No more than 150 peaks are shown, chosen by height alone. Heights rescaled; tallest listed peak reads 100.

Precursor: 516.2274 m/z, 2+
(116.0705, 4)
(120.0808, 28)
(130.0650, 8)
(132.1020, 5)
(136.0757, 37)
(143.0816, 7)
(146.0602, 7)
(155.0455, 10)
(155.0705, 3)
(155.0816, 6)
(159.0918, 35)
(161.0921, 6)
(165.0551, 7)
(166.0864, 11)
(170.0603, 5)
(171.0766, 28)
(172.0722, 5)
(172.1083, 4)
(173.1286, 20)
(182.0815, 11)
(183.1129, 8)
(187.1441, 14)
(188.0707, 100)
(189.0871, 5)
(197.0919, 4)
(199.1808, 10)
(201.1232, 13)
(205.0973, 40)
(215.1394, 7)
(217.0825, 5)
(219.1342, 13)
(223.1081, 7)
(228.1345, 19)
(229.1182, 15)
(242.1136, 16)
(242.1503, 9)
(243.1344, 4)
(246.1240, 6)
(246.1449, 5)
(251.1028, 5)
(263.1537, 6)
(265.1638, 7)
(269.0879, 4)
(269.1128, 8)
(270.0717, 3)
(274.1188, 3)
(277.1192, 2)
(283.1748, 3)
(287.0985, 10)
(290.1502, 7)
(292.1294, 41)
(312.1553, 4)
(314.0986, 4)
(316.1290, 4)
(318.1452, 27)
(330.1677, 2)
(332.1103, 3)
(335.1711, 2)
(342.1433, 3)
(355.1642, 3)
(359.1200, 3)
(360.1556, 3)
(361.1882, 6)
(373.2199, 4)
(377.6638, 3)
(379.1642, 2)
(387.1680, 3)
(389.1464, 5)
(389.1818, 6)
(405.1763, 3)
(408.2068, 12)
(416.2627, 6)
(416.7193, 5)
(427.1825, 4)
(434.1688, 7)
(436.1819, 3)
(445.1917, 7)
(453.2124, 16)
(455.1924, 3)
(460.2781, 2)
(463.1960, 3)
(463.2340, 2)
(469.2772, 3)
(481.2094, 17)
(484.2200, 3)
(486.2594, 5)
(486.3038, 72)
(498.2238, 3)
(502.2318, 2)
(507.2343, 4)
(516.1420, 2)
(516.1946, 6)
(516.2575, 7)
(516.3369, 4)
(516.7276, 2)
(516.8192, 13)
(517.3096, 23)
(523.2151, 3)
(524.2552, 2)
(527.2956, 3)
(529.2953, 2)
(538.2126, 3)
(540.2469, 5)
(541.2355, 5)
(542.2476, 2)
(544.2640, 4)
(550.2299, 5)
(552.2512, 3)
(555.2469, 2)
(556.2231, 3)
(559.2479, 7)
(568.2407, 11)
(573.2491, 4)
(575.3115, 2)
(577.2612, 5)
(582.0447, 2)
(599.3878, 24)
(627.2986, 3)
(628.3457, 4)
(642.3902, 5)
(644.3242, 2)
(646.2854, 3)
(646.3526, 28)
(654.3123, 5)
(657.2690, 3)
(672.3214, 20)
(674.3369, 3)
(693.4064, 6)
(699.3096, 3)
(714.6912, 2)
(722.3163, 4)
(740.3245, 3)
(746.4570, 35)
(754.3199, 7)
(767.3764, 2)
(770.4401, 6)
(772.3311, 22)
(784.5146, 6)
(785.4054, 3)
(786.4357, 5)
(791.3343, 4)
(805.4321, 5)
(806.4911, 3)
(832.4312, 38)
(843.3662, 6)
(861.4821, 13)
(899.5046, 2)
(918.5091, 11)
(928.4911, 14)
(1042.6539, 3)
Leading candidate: STAPGYYSW (secure, 99%)
Modifications: none
Theoretical neutral mass: 1030.4396 Da
From protein: Caspase-3 (CASP3, P42574)
Residues: 198-206
Residues whose order the peaks leave open: S1-T2, P4-Y6
Peak labels:
292.1294	y2
205.0973	y1
136.0757	Y immonium
159.0918	W immonium
171.0766	b2-18
318.1452	internal PGY
772.3311	y6
481.2094	internal PGYY
242.1136	b3-18
568.2407	internal PGYYS
754.3199	y6-18
559.2479	b6-18
843.3662	y7
161.0921	a2
389.1818	internal APGY
189.0871	b2
577.2612	b6
722.3163	b7-18
455.1924	y3
740.3245	b7
274.1188	y2-18
657.2690	y5-18

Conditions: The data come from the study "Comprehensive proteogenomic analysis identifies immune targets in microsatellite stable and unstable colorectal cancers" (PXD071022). The analysed material came from Homo sapiens. Sample conditions: material: primary tumor tissue (large intestine); clinical group: colorectal adenocarcinoma; extract: HLA class I peptides (W6/32 immunoprecipitation). These are peptides measured without any protease digest. MS/MS acquired on Orbitrap Ascend.